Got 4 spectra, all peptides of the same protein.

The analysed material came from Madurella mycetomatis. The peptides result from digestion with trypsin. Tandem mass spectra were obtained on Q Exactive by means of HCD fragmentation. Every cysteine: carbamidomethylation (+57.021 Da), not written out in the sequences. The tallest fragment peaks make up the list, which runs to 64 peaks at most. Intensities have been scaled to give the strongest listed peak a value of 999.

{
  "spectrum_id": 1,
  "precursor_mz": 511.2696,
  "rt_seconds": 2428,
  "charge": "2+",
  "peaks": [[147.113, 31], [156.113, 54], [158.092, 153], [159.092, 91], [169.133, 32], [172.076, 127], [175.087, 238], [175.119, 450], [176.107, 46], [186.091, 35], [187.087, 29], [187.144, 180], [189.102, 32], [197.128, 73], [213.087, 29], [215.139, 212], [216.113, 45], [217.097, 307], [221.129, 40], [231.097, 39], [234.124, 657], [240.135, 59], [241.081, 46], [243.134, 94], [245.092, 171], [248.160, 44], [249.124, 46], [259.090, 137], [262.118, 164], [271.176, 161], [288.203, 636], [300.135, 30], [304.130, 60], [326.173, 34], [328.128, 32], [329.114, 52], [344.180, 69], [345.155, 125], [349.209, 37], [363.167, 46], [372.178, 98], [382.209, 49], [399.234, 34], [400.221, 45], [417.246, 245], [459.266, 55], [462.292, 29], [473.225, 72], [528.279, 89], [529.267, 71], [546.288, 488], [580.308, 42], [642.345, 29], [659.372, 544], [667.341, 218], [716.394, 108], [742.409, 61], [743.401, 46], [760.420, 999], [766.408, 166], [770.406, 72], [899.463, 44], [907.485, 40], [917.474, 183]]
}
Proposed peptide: NFTIEEIR, probability 99%
Ion assignments:
  760.420 y6
  234.124 a2
  288.203 y2
  659.372 y5
  546.288 y4
  175.119 y1
  417.246 y3
  215.139 internal TI
  187.144 internal TI-CO
  245.092 b2-NH3
  262.118 b2
  271.176 y2-NH3
  158.092 y1-NH3
  259.090 internal EE
  345.155 b3-H2O
  372.178 internal IEE
  243.134 internal IE
  528.279 y4-H2O
  197.128 internal TI-H2O
  473.225 internal TIEE
  344.180 internal TIE
  742.409 y6-H2O
  743.401 y6-NH3
  249.124 internal FT
  363.167 b3
  241.081 internal EE-H2O
  400.221 y3-NH3
  221.129 internal FT-CO
  907.485 y7
  231.097 internal EE-CO
  326.173 internal TIE-H2O
  399.234 y3-H2O
  642.345 y5-NH3

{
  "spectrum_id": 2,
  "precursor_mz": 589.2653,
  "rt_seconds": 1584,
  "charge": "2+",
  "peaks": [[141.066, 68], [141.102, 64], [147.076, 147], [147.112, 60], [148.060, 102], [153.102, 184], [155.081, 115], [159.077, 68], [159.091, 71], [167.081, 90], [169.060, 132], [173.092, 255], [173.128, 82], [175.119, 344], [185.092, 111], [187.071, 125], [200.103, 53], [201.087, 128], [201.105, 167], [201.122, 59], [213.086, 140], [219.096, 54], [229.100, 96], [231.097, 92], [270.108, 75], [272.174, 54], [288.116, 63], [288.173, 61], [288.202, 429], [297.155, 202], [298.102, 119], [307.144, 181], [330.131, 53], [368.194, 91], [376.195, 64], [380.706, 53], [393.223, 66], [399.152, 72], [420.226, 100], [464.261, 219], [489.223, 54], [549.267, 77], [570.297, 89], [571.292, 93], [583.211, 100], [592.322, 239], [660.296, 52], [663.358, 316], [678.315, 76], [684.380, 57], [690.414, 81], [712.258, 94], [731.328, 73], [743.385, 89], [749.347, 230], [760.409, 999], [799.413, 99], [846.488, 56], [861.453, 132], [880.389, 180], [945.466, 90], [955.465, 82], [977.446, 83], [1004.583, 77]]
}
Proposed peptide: AEPMAEELCK, probability 99%
Ion assignments:
  173.092 a2
  749.347 y6
  307.144 y2
  880.389 y7
  201.087 b2
  420.226 y3
  977.446 y8
  549.267 y4
  678.315 y5
  147.112 y1
  489.223 y8 2+
  660.296 y5-H2O

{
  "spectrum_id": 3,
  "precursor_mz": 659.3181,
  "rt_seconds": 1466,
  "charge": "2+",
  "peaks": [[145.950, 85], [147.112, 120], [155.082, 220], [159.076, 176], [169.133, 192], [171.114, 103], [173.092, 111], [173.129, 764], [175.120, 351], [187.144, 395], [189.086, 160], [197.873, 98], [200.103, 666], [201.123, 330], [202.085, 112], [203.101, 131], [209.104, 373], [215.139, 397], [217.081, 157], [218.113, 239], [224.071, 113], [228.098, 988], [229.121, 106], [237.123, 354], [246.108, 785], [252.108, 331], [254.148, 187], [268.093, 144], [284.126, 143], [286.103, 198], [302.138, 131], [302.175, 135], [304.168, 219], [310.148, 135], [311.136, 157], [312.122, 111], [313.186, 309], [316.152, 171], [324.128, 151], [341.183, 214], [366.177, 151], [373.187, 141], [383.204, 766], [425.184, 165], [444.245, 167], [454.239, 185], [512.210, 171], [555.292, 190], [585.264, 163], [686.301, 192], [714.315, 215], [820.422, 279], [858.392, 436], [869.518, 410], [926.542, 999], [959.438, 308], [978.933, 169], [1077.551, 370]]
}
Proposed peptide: SGTLTTSDTAHNL, probability 99%
Ion assignments:
  228.098 b3-H2O
  246.108 b3
  383.204 y3
  858.392 y8
  959.438 y9
  218.113 a3
  341.183 b4-H2O
  555.292 y5
  454.239 y4
  585.264 b12-NH3 2+
  366.177 y3-NH3
  310.148 internal TAH
  229.121 y2-NH3

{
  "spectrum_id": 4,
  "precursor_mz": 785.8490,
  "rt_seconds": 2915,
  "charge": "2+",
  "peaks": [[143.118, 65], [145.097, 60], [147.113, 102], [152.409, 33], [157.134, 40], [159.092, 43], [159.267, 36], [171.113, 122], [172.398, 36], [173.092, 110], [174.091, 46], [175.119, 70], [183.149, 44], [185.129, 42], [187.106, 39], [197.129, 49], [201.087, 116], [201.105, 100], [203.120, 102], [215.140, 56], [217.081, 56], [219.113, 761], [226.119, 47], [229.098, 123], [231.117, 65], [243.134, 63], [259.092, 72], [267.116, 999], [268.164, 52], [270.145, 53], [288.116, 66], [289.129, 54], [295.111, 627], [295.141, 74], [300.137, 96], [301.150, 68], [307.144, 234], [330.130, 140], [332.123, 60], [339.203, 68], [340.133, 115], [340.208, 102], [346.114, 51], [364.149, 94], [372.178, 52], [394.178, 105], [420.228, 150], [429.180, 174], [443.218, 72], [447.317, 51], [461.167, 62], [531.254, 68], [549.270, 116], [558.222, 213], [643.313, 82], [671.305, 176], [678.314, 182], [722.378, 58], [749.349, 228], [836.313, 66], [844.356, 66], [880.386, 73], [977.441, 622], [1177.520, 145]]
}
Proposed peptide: YMVAEPMAEELCK, probability 99%
Ion assignments:
  267.116 a2
  295.111 b2
  977.441 y8
  307.144 y2
  749.349 y6
  558.222 internal PMAEE
  678.314 y5
  671.305 internal PMAEEL
  429.180 internal AEPM
  420.228 y3
  1177.520 y10
  330.130 internal AEE
  171.113 internal VA
  549.270 y4
  201.087 internal AE
  173.092 internal AE-CO
  394.178 b3
  147.113 y1
  203.120 internal MV-CO
  300.137 internal PMA
  880.386 y7
  259.092 internal EE
  531.254 y4-H2O
  231.117 internal MV
  143.118 internal VA-CO
  243.134 internal EL
  461.167 internal MAEE
  215.140 internal EL-CO
  372.178 internal EEL

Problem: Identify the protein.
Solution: Elongation factor 2 (MMYC01_204380, A0A175W8E2).

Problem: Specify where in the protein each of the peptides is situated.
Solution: NFTIEEIR (3-10), SGTLTTSDTAHNL (467-479), YMVAEPMAEELCK (588-600), AEPMAEELCK (591-600).

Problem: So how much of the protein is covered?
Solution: They cover 4% of the protein, 34 of its 846 residues.